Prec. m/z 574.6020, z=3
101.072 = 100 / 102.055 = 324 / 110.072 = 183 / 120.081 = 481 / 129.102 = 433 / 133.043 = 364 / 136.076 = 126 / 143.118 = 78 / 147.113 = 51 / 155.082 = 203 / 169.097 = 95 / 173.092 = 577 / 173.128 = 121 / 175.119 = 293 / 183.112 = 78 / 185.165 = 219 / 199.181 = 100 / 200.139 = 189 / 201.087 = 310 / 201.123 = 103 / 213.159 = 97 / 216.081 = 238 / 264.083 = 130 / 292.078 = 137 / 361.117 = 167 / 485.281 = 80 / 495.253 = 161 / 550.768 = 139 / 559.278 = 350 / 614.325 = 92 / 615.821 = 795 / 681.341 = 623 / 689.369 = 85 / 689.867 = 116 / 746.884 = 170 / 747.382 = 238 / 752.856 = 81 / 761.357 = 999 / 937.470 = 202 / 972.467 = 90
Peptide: AEC[Carbamidomethyl]MLQQAERLGC[Carbamidomethyl]R (very likely, 90%)
Formula: C67H116N24O23S3
Precursor mass error: +2.0 ppm
Explained intensity: 59%
Protein match: Plastin-2 (LCP1, P13796)
Precursor neutral mass: 1720.784 Da
Residues whose order the peaks leave open: A1-E2, Q7-C13
Peak assignments:
101.07 → Q immonium
102.06 → E immonium
133.04 → C(cam) immonium
173.09 → a2
175.12 → y1
201.09 → b2
264.08 → C[Carbamidomethyl]M-CO internal
292.08 → C[Carbamidomethyl]M internal
361.12 → b3
495.25 → y8 2+
550.77 → y9-NH3 2+
559.28 → y9 2+
615.82 → y10 2+
681.34 → y11 2+
761.36 → y12 2+
972.47 → y8-NH3

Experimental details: This sample is of Homo sapiens origin. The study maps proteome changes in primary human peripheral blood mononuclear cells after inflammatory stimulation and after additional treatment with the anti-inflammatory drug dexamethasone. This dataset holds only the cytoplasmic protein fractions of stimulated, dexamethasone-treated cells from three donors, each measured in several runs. Conditions of this sample: material: peripheral blood mononuclear cells; treatment: inflammatory stimulation plus dexamethasone; extract: cytoplasmic proteins. Protein digestion was performed with trypsin. The data were collected using HCD fragmentation.